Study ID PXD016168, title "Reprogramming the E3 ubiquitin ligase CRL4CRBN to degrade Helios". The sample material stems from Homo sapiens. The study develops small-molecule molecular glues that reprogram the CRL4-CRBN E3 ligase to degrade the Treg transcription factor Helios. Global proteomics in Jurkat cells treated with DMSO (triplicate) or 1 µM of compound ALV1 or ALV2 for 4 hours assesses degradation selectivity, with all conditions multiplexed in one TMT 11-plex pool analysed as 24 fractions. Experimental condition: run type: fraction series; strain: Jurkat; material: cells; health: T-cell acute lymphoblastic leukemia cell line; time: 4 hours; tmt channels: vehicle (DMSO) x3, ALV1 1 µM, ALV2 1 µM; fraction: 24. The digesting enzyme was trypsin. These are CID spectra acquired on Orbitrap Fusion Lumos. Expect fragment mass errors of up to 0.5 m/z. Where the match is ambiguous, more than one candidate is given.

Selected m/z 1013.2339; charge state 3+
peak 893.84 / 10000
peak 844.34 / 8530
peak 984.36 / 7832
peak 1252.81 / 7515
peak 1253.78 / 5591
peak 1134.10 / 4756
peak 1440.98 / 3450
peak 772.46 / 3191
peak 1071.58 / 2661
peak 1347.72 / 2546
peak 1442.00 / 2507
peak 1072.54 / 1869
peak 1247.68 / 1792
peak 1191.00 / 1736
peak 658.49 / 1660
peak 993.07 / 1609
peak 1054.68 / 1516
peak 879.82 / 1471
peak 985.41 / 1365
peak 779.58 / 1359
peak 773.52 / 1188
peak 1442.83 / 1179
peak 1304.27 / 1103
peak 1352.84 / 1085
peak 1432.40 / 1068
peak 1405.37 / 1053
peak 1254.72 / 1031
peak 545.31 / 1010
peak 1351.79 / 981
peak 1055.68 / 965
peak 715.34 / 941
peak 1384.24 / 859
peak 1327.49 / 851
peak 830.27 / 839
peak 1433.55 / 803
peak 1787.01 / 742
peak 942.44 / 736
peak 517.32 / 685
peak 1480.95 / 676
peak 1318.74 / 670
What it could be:
- [TMT6plex]-DSILNPSDK[TMT6plex]EEVPTPTLGSITIPR [99%]
Modifications: a TMT 6/10/11-plex tag on the N-terminus and a TMT 6/10/11-plex tag on K9
Taxon: Homo sapiens
Observed mass: 3036.680 Da
Order not shown by the fragments: S2-I3, P6-D8, P15-T21
Annotated peaks: {"b12^2+": 893.84, "b11^2+": 844.34, "y16^2+": 984.36, "y12": 1252.81, "y12 isotope": 1253.78, "y19^2+": 1134.10, "b5": 772.46, "b8": 1071.58, "y23^2+": 1347.72, "b8 isotope": 1072.54, "y21^2+": 1247.68, "y20^2+": 1191.00, "b4": 658.49, "y10": 1054.68, "b10^2+": 779.58, "b5 isotope": 773.52, "b23^2+": 1432.40, "b3": 545.31, "y13": 1351.79, "y10 isotope": 1055.68, "b9^2+": 715.34, "b22^2+": 1384.24, "b21^2+": 1327.49, "b13^2+": 942.44, "a3": 517.32, "y14": 1480.95}